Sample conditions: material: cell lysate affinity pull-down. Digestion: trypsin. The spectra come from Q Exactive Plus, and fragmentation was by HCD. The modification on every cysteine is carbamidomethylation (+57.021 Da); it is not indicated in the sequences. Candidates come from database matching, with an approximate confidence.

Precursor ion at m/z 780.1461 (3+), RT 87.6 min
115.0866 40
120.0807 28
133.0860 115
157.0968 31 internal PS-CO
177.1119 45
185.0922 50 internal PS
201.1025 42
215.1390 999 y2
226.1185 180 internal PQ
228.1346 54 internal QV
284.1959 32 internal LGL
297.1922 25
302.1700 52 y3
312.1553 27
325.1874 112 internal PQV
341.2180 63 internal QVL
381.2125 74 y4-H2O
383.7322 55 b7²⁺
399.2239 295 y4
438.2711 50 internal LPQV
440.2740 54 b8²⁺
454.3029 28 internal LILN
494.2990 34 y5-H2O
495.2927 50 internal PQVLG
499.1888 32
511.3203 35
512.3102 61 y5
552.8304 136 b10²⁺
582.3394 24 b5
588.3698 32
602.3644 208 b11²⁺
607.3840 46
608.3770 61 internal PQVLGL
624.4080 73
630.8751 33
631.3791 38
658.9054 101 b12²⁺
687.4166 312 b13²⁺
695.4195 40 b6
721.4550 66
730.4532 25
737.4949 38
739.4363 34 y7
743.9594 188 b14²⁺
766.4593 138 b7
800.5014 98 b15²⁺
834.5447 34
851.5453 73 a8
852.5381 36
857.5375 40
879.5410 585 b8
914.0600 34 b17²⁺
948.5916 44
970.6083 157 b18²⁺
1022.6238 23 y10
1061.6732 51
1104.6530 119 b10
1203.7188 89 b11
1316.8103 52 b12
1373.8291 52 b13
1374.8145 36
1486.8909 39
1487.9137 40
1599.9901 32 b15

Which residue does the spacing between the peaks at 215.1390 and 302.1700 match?
Delta = 87.0310; match: serine (S) (residue mass 87.0320).

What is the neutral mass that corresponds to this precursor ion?
By the relation M = (m/z − 1.00728) × 3, M is 2337.416 Da.

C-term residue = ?
It is valine (V).

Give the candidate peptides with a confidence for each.
RPLSQLALPQVLGLILNLPSPV
ID confidence: confident

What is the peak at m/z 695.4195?
m/z 695.4195 is due to b6, that is, the first 6 residues (RPLSQL), charge 1+.

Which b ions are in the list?
b5, b6, b7, b8, b10, b11, b12, b13, b14, b15, b17 and b18.